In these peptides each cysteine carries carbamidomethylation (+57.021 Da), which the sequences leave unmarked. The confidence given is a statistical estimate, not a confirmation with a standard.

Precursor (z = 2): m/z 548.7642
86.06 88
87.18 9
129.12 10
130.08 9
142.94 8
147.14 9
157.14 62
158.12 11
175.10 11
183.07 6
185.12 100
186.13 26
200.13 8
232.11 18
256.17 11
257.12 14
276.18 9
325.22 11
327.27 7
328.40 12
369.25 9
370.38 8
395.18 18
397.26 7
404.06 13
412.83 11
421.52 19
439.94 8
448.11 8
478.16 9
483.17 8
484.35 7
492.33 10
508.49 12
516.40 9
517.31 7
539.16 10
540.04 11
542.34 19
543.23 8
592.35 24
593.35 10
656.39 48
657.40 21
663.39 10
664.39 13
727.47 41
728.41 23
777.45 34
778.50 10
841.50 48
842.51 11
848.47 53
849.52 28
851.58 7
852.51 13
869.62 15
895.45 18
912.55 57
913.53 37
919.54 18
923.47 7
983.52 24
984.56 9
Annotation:
a2: 157.14
y1: 175.10
b2: 185.12
y2: 232.11
b3: 256.17
y3: 395.18
y7^2: 421.52
y9^2: 492.33
precursor-H2O^2: 540.04
y4: 542.34
y4 isotope: 543.23
y5: 656.39
y5 isotope: 657.40
y6: 727.47
y6 isotope: 728.41
y7: 841.50
y7 isotope: 842.51
b8-NH3: 848.47
b8-NH3 isotope: 849.52
y8-NH3: 895.45
y8: 912.55
y8 isotope: 913.53
y9: 983.52
y9 isotope: 984.56
Top candidate: LAANANM(+15.99)YGR (0.99)
Modified residues: oxidation on M7
Chemical formula: C45H73N15O15S
Mass error: +0.7 ppm
Matched intensity: 57%
Bond coverage: 9 of 9
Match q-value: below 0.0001
From protein: Rab11b (TGME49_320480, A0A125YTY7)
Observed mass: 1095.514 Da
Stretches of unproven order: none

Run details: The sample derives from Toxoplasma gondii. The protein sample was treated with trypsin for digestion. Recorded on Orbitrap Eclipse. Fragment tolerance: 0.5 m/z.